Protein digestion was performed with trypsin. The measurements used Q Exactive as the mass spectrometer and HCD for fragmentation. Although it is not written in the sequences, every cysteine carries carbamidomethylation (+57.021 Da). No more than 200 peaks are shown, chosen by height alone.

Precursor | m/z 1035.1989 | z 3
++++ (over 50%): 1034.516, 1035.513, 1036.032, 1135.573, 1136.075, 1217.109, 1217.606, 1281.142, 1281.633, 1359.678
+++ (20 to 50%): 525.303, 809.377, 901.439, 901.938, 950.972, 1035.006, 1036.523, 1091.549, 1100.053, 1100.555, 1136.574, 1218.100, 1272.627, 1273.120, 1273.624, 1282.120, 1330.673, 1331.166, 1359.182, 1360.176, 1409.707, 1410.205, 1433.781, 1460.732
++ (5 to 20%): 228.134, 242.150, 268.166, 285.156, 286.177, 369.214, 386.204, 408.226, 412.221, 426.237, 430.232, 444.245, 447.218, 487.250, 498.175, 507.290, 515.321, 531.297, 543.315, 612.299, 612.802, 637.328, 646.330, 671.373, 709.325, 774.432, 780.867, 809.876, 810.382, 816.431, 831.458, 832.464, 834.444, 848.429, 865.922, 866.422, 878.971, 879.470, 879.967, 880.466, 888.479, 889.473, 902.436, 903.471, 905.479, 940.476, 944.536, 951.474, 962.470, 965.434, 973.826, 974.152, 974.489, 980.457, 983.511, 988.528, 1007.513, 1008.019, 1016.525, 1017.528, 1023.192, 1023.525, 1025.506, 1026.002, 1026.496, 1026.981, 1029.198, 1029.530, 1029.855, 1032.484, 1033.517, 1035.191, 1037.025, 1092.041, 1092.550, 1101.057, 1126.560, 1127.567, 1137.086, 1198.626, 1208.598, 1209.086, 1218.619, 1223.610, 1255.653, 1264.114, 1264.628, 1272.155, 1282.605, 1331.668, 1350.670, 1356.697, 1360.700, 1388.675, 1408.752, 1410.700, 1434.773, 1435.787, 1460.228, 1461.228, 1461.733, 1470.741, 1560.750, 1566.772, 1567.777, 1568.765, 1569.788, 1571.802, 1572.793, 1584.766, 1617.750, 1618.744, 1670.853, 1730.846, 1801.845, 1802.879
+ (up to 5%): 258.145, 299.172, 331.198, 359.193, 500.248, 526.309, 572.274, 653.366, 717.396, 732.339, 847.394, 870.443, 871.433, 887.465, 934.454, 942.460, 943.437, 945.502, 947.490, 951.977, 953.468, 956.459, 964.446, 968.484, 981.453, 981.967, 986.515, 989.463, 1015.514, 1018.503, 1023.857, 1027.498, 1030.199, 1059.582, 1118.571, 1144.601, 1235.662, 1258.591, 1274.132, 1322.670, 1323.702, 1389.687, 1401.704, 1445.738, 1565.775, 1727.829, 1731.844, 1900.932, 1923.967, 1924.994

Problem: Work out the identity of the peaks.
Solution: y4 531.297, y5 646.330, y6 774.432, y7 903.471, y9 1144.601, y10++ 637.328, y11 1388.675, y13 1560.750, y13++ 780.867, y14 1617.750, y14++ 809.377, y15 1730.846, y15++ 865.922, y16 1801.845, y16++ 901.439, y17 1900.932, y17++ 950.972, y18++ 1007.513, y20++ 1100.053, y21++ 1135.573, y22++ 1217.109, y23++ 1281.142, y24++ 1330.673, y25++ 1359.182, y26++ 1409.707, y27++ 1460.228, y27+++ 973.826, b3 286.177, b5 444.245, b6 543.315, b7 671.373, b8 834.444, b9 905.479, b10 1033.517, y9-NH3 1127.567, y10-H2O 1255.653, y17-NH3++ 942.460, y20-NH3++ 1091.549, y21-H2O++ 1126.560, y22-NH3++ 1208.598, y23-NH3++ 1272.627, y25-NH3++ 1350.670, b3-H2O 268.166, b4-H2O 369.214, b5-H2O 426.237, b6-H2O 525.303, b7-H2O 653.366, b8-H2O 816.431, b9-H2O 887.465, b10-H2O 1015.514, b14-NH3 1356.697, a6 515.321, parent-H2O+++ 1029.198, parent+++ 1035.191, int VQ 228.134, int QL 242.150, int EK 258.145, int GVQ 285.156, int QGL 299.172, int TTGV 359.193, int TGVQ 386.204, b6-H2O isotope 526.309, y14++ isotope 809.876, y14++ 2nd isotope 810.382, y15++ isotope 866.422, y16++ isotope 901.938, y16++ 2nd isotope 902.436, y17++ isotope 951.474, y17++ 2nd isotope 951.977, y27+++ isotope 974.152, y27+++ 2nd isotope 974.489, y18++ isotope 1008.019, parent-H2O+++ isotope 1029.530, y20++ isotope 1100.555, y20++ 2nd isotope 1101.057, y21++ isotope 1136.075, y21++ 2nd isotope 1136.574, y21++ 3rd isotope 1137.086, y22++ isotope 1217.606, y22++ 2nd isotope 1218.100, y23-NH3++ isotope 1273.120, y23-NH3++ 2nd isotope 1273.624, y23-NH3++ 3rd isotope 1274.132, y23++ isotope 1281.633, y24++ isotope 1331.166, y24++ 2nd isotope 1331.668, y25++ isotope 1359.678, y25++ 2nd isotope 1360.176, y11 isotope 1389.687, y26++ isotope 1410.205, y26++ 2nd isotope 1410.700, y27++ isotope 1460.732, y27++ 2nd isotope 1461.228, y27++ 3rd isotope 1461.733, y14 isotope 1618.744, y15 isotope 1731.844

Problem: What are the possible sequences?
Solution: ALTTGVQYAQGLVALGGDDEQLEKDNNKR
Est. probability: 99%
Not ruled out: none close